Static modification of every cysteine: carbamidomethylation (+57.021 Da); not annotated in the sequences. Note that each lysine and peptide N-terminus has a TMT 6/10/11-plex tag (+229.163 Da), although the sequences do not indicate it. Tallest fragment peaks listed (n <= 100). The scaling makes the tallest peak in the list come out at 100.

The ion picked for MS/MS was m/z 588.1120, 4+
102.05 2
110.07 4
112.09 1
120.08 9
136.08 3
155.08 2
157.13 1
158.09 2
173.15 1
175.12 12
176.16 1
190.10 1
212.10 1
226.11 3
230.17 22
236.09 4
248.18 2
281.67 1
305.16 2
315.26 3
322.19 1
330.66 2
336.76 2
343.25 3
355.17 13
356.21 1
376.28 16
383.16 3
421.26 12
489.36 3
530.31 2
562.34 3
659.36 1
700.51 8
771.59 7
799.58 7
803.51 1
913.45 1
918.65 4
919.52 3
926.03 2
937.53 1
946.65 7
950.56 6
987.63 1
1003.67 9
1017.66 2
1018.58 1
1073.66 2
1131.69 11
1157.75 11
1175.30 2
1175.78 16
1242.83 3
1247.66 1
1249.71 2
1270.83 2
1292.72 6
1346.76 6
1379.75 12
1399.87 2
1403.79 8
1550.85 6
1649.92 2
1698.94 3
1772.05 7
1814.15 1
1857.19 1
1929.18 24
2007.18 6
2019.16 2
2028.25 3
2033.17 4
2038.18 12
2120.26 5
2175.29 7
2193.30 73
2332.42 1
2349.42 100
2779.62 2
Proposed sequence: IKVFGPGIEGKDVFR (99%)
PTMs: only the fixed ones; Elemental formula: C102[13C]12H184N23[15N]3O26; Precursor mass error: +0.0 ppm; Explained intensity: 55%; Bond coverage: 13 of 14; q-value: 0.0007; Protein match: Filamin-B (FLNB, O75369); Position in protein: 1231-1245; Organism: Homo sapiens; Precursor neutral mass: 2348.419 Da
Fragment annotation: 2349.42 p | 1929.18 b12 | 230.17 cleaved tag | 421.26 y3 | 175.12 y1 | 1157.75 b7 | 120.08 imm. F | 1003.67 b5 | 1403.79 y11 | 700.51 b2 | 799.58 b3 | 946.65 b4 | 771.59 a3 | 1550.85 y12 | 2007.18 y14 | 950.56 y6 | 1346.76 y10 | 918.65 a4 | 343.25 b1 | 1242.83 a8 | 2028.25 b13 | 315.26 a1 | 1399.87 b9 | 1649.92 y13 | 1270.83 b8 | 530.31 int(GKD) | 1249.71 y9 | 305.16 y2-17 | 158.09 y1-17 | 102.05 imm. E | 1814.15 b11 | 112.09 imm. R-17 | 322.19 y2 | 212.10 int(GPG) | 659.36 int(EGKD)

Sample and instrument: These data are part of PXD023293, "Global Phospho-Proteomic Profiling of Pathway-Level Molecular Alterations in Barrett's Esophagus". In terms of species, the sample is from Homo sapiens. Conditions of this sample: material: esophageal biopsy; multiplexed: Barrett's esophagus, paired adjacent normal and non-Barrett's control biopsies. The sample was digested using trypsin. MS instrument: Q Exactive HF-X. Charge deconvolution was applied to those fragments whose charge was readable.